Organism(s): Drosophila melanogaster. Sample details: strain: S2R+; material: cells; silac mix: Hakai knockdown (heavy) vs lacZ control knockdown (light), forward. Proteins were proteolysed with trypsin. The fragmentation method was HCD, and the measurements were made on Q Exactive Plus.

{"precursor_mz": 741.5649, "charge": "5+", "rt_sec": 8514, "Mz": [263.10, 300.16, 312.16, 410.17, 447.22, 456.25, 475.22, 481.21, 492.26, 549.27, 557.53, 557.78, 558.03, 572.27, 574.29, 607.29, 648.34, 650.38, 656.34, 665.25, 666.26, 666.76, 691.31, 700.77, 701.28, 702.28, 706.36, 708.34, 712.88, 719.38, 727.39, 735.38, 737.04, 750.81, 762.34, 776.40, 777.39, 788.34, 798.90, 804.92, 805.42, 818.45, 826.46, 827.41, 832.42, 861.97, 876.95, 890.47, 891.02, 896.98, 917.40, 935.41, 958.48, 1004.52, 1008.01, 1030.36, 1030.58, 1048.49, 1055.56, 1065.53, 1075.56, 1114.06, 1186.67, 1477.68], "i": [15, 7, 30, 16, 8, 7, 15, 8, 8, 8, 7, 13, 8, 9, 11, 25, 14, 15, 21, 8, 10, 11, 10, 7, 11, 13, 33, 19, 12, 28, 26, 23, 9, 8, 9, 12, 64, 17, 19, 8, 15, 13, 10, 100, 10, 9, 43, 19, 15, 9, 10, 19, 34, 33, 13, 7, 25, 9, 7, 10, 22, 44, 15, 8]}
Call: NGSVDVTDFLESNVPDVYVGGDIANAHIHGLAHDR (prob. 90%)
Modifications: none; Formula: C160H243N47O55; Error: +5.9 ppm; Bonds covered: 13 of 34; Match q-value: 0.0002; Precursor neutral mass: 3702.788 Da; Order taken from the database: N1-V6, T7-D8, E11-V14, G21-D22, A24-R35
Assignments: 300.16 int. DIA | 312.16 int. VPD | 475.22 int. PDVY | 572.27 b6 | 574.29 int. PDVYV | 656.34 y12++ | 712.88 y13++ | 788.34 b8 | 798.90 y15++ | 827.41 y16++ | 876.95 y17++ | 917.40 b9-H2O | 935.41 b9 | 958.48 y18++ | 1008.01 y19++ | 1048.49 b10 | 1065.53 y20++ | 1114.06 y21++ | 1477.68 b14